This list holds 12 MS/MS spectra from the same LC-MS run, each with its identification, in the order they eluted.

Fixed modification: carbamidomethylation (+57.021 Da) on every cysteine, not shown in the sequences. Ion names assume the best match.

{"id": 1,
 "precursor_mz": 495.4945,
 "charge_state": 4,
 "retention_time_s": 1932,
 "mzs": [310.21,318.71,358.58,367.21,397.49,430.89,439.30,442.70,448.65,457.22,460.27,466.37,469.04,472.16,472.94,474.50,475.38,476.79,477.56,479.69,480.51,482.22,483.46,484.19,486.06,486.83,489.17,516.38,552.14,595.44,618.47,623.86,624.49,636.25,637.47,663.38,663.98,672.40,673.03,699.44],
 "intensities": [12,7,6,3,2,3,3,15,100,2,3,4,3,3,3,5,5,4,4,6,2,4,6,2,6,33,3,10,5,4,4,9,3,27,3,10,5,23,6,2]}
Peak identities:
mz,ion
448.65,y13(3+)
516.38,y9(2+)
623.86,y12(2+)
636.25,b6
663.38,y13-H2O(2+)
672.40,y13(2+)
Putative IDs:
  SHEPNAPGSASVQTSEKPR, 0.90
Mods: none; Precursor error: -0.8 ppm; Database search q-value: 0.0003

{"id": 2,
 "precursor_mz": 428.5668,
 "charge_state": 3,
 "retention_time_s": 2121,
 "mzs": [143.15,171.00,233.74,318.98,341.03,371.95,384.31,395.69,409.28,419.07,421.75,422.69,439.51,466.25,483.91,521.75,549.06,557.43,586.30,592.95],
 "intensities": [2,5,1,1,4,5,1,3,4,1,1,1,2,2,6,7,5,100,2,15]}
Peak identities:
mz,ion
171.00,b2
371.95,y10(3+)
395.69,y11(3+)
483.91,y9(2+)
557.43,y10(2+)
592.95,y11(2+)
Putative IDs:
  VAFAQHQANVAK, 0.90
Mods: none; Precursor error: +0.3 ppm; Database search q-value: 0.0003

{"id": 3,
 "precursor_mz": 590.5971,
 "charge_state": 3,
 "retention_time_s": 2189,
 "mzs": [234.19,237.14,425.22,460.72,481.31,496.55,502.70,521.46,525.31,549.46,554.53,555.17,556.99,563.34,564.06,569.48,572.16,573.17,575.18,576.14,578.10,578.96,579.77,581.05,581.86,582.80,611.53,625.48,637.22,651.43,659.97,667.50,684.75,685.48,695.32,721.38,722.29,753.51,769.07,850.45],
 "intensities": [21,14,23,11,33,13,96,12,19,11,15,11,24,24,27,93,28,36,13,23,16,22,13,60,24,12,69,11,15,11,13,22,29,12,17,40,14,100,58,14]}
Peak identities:
mz,ion
234.19,y2
237.14,a2
425.22,b6(2+)
460.72,b7(2+)
502.70,y13(3+)
525.31,b8(2+)
611.53,y11(2+)
625.48,b10(2+)
659.97,b11-H2O(2+)
684.75,y12(2+)
721.38,y7
722.29,y7 13C
753.51,y13(2+)
769.07,b13(2+)
850.45,y8
Putative IDs:
  TYHM[+15.9949]YHAESISAESK, 0.85
  TYHMYHSESISAESK, 0.15
More than one sequence is compatible with the scan.
Mods: oxidation on M4; Precursor error: -1.8 ppm; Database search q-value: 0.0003

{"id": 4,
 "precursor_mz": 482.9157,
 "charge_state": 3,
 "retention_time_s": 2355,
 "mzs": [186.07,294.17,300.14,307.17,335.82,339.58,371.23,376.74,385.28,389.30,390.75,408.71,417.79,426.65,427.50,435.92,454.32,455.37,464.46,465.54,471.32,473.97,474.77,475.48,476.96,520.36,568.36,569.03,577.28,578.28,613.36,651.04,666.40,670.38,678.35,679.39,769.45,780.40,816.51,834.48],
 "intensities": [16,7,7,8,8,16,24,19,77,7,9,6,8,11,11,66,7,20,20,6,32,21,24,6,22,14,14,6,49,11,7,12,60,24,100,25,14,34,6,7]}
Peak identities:
mz,ion
294.17,y2
307.17,b5(2+)
335.82,b6(2+)
339.58,y6(2+)
385.28,b7(2+)
389.30,y7(2+)
408.71,y8-H2O(2+)
417.79,y8(2+)
435.92,b8(2+)
455.37,b9-H2O(2+)
464.46,b9(2+)
476.96,parent-H2O(3+)
520.36,y4
568.36,b11-H2O(2+)
577.28,y5 or b11(2+)
613.36,b5
651.04,b12(2+)
670.38,b6
678.35,y6
679.39,y6 13C
769.45,b7
816.51,y8-H2O
834.48,y8
Putative IDs:
  RAQEQGVTGPEFK, 0.99
Mods: none; Precursor error: -0.7 ppm; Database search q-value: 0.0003

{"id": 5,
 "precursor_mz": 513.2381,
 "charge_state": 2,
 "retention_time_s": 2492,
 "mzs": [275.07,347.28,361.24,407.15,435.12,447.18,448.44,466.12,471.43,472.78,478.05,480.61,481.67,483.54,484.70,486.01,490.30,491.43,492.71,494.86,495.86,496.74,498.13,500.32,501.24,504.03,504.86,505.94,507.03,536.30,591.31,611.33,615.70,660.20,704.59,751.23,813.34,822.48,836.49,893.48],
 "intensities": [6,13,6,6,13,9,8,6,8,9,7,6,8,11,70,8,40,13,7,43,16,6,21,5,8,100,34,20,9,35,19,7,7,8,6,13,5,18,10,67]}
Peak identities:
mz,ion
275.07,b2
407.15,a3
435.12,b3 or y3
504.03,parent-H2O(2+)
591.31,y4 or b4
751.23,y5
Putative IDs:
  [+42.0106]-MTCRLM[+15.9949]R, 0.95
Mods: acetylation on the N-terminus and oxidation on M6; Precursor error: +0.0 ppm; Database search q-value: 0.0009

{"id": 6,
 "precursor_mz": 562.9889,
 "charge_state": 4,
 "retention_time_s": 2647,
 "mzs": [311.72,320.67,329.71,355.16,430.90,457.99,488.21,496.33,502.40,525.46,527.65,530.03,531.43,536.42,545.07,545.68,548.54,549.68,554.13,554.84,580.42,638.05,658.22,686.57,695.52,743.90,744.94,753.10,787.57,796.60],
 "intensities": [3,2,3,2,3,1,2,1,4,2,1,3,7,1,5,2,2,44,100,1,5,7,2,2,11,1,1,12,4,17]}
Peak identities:
mz,ion
329.71,b6(2+)
488.21,b9(2+)
545.68,b10(2+)
580.42,y10(2+)
638.05,y11(2+)
658.22,b6
695.52,y12(2+)
753.10,y13(2+)
796.60,y14(2+)
Putative IDs:
  EHGCSSSDDDTDVDVEGLRR, 0.90
Mods: only the fixed ones; Precursor error: -1.5 ppm; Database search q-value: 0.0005

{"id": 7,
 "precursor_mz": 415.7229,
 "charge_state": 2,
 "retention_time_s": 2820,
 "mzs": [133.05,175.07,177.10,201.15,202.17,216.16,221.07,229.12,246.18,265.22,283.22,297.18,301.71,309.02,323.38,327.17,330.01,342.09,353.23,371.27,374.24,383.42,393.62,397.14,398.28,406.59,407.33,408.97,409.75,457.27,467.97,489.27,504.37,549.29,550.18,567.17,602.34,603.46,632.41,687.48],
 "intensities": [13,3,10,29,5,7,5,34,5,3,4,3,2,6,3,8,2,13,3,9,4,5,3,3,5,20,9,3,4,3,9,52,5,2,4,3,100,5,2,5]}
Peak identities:
mz,ion
175.07,y1
201.15,a2
229.12,b2
246.18,y2
301.71,y5(2+)
342.09,b3
374.24,y3
406.59,parent-H2O(2+)
457.27,b4
489.27,y4
602.34,y5
603.46,y5 13C
Putative IDs:
  DLLDQAR, 0.99
Mods: none; Precursor error: +2.2 ppm; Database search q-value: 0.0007

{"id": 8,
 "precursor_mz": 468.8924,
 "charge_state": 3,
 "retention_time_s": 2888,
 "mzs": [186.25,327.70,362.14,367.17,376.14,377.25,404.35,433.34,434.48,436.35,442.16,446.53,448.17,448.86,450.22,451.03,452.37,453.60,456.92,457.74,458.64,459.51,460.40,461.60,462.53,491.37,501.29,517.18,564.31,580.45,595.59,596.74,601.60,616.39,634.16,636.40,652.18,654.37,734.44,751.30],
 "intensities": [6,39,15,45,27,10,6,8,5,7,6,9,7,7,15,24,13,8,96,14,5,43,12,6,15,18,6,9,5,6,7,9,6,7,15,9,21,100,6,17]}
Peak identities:
mz,ion
186.25,b2
327.70,y6(2+)
367.17,b7-H2O(2+)
376.14,b7(2+)
404.35,y4
448.86,b8-H2O(2+)
491.37,y5
501.29,b9(2+)
580.45,b11(2+)
634.16,b6-H2O
652.18,b6
654.37,y6
751.30,b7
Putative IDs:
  ANDYSTVYSASVK, 0.90
Mods: none; Precursor error: -1.1 ppm; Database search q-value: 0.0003

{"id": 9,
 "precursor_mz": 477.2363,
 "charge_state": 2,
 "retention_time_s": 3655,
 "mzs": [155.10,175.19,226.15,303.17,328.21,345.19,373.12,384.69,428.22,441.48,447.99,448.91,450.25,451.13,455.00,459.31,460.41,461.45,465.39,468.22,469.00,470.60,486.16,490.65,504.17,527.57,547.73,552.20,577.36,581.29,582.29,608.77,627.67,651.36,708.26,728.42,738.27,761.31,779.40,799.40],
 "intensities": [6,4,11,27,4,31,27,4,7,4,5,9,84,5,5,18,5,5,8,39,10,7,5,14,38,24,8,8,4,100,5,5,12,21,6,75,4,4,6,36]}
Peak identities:
mz,ion
155.10,b2
175.19,y1
226.15,b3
303.17,y3
373.12,b4
448.91,y8(2+)
450.25,y4
451.13,y4 13C
468.22,parent-H2O(2+)
486.16,b5-H2O
504.17,b5
581.29,y5
582.29,y5 13C
651.36,b6
708.26,b7
728.42,y6
761.31,b8-H2O
779.40,b8
799.40,y7
Putative IDs:
  GPAFMFGAR, 0.99
Mods: none; Precursor error: -0.9 ppm; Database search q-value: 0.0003

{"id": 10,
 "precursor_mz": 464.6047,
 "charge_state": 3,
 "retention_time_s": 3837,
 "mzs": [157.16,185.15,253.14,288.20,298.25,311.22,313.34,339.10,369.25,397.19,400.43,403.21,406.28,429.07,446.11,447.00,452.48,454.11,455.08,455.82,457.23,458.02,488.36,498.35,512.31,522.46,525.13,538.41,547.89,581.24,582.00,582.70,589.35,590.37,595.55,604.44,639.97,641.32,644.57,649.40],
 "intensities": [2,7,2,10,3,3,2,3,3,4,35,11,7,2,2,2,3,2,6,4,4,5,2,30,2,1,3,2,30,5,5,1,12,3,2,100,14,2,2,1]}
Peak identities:
mz,ion
185.15,b2
288.20,y2
298.25,b3
403.21,y11(3+)
406.28,y7(2+)
498.35,y9(2+)
547.89,y10(2+)
604.44,y11(2+)
639.97,y12(2+)
Putative IDs:
  LALVALGEHAELR, 0.99
Mods: none; Precursor error: -0.7 ppm; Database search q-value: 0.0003

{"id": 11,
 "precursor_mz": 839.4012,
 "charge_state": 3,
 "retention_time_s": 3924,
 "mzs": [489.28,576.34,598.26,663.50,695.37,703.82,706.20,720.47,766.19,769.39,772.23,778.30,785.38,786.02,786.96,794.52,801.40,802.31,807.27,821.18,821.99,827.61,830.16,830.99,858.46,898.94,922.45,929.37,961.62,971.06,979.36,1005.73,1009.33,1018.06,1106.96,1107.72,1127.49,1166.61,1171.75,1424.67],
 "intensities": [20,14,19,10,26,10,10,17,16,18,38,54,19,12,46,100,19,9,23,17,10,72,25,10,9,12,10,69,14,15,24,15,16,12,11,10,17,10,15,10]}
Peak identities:
mz,ion
489.28,y4
576.34,y5
663.50,y6
695.37,y14(2+)
703.82,b14-H2O(2+)
720.47,y7
769.39,b15(2+)
785.38,y16-H2O(2+)
794.52,y16(2+)
801.40,b8
802.31,b8 13C
807.27,y8
858.46,y17(2+)
898.94,b18(2+)
922.45,y9
929.37,b9
971.06,b20(2+)
979.36,y10
1005.73,b21-H2O(2+)
1018.06,y20(2+)
1106.96,b23(2+)
1127.49,b11
1166.61,y23(2+)
1171.75,b24(2+)
1424.67,b14
Putative IDs:
  LAPAEGDFQPTPSLLGDSGSSGQER, 0.99
Mods: none; Precursor error: -0.4 ppm; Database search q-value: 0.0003

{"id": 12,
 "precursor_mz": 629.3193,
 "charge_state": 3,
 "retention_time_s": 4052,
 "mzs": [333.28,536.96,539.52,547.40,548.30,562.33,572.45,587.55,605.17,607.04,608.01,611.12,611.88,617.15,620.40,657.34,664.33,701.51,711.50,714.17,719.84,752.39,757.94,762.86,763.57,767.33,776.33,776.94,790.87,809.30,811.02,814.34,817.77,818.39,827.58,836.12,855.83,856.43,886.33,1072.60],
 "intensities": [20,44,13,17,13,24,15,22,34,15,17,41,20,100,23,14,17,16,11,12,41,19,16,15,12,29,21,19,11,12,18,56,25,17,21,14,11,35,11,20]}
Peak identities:
mz,ion
536.96,y9(2+)
562.33,b11(2+)
664.33,y5
719.84,b14(2+)
763.57,y6
790.87,b15-H2O(2+)
814.34,b8
856.43,b16(2+)
886.33,y16(2+)
1072.60,y9
Putative IDs:
  NQDSGQAIPLVVESCIR, 0.90
Mods: only the fixed ones; Precursor error: -0.2 ppm; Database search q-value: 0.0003

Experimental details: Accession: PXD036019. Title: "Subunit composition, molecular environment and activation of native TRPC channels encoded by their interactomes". Species in the dataset: Mus musculus and Rattus norvegicus. Recorded for this sample: material: brain plasma membrane-enriched fraction; extract: solubilised in ComplexioLyte CL-91. Protein digestion was performed with trypsin. Fragments were measured at unit resolution, so match them within 0.5 m/z.